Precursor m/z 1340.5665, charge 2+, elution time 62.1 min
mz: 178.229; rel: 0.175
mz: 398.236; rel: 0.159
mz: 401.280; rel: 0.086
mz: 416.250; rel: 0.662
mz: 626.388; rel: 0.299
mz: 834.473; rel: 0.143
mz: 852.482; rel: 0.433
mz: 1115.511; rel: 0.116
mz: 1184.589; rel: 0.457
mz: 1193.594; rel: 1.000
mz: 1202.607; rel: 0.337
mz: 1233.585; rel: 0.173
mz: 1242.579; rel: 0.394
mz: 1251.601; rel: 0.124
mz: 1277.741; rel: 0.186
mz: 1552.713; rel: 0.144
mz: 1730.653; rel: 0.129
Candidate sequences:
- KGS[Phospho]S[Phospho]EES[Phospho]VDEDRGLVPEPLPTAK: 0.55
Precursor neutral mass: 2679.118 Da
Identified fragments:
416.25: y4
626.39: y6
852.48: y8
1277.74: y12
398.24: y4-H2O
834.47: y8-H2O
1115.51: y20-H3PO4 2+
1730.65: b15-H3PO4

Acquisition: Biological source: Mus musculus. Conditions of this sample: strain: C57; material: sensorimotor cortex homogenate; treatment: alpha-synuclein preformed fibrils; time: 3 months post-injection; extract: phosphopeptide enrichment (PolyMAC). Protein cleavage by trypsin. Precursors were fragmented using HCD; instrument: Orbitrap Fusion Lumos.